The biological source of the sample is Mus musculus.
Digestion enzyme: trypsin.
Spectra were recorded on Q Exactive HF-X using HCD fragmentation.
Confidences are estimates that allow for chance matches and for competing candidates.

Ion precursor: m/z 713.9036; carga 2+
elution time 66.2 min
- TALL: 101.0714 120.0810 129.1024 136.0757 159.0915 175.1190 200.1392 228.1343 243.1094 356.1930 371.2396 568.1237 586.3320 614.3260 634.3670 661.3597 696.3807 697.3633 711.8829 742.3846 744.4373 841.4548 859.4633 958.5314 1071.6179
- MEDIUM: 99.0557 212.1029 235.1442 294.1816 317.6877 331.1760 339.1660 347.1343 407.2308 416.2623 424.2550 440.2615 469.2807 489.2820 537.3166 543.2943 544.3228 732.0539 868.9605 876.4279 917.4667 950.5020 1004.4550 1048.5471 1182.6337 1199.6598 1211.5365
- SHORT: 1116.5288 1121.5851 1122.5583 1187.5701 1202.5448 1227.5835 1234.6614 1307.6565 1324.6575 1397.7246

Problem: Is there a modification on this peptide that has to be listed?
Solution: The answer is no.

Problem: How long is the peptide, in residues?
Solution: A total of 12 residues.

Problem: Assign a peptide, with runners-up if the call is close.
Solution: LNQLVDSLQQLR (confidence 99%)

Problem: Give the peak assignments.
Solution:
y1	175.1190
y3	416.2623
y4	544.3228
y6	744.4373
y7	859.4633
y8	958.5314
y9	1071.6179
b2	228.1343
b3	356.1930
b4	469.2807
y7-H2O	841.4548
b3-NH3	339.1660
b10-H2O	1121.5851
a2	200.1392
immonium Q	101.0714

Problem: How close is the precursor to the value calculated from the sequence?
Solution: The theoretical m/z is 713.9043, which gives an error of -0.9 ppm.

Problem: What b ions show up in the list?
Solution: b2, b3 and b4.